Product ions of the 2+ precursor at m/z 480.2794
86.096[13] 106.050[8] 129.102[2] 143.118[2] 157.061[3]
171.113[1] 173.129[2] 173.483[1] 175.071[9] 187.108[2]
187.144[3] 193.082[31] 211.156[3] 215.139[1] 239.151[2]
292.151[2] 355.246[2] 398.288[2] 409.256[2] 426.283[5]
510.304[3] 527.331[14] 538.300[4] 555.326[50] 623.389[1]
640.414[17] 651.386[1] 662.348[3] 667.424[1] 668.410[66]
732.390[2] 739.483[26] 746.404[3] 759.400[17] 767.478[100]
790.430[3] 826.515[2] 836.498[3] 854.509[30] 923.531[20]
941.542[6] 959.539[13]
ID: RVVAELVSS
Confidence in the match: very strong
Competing matches: none in contention
Modified residues: none
Formula: C41H74N12O14
Monoisotopic mass: 958.5447 Da
Precursor mass error: -0.5 ppm
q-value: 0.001
Protein: Prenylcysteine oxidase 1 (PCYOX1, Q9UHG3)
Taxon: Homo sapiens
Assigned peaks: 86.096 is imm. L/I, 106.050 is y1, 143.118 is internal VA-CO, 171.113 is internal VA, 175.071 is y2-H2O, 187.108 is internal VS, 193.082 is y2, 239.151 is b2-NH3, 292.151 is y3, 355.246 is b3, 398.288 is a4, 409.256 is b4-NH3, 426.283 is b4, 527.331 is a5, 538.300 is b5-NH3, 555.326 is b5, 640.414 is a6, 651.386 is b6-NH3, 668.410 is b6, 739.483 is a7, 767.478 is b7, 826.515 is a8, 836.498 is b8-H2O, 854.509 is b8

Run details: Species of origin: Homo sapiens. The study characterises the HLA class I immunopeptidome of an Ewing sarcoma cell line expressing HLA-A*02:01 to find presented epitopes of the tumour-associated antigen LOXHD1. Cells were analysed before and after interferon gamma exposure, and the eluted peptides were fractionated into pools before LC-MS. Recorded for this sample: run type: fraction series; strain: SK-N-MC expressing HLA-A*02:01; material: cells; health: Ewing sarcoma; treatment: untreated; extract: HLA class I peptides (bb7.2 immunoprecipitation); fraction: 5. Protease: none. Data acquired on Orbitrap Fusion.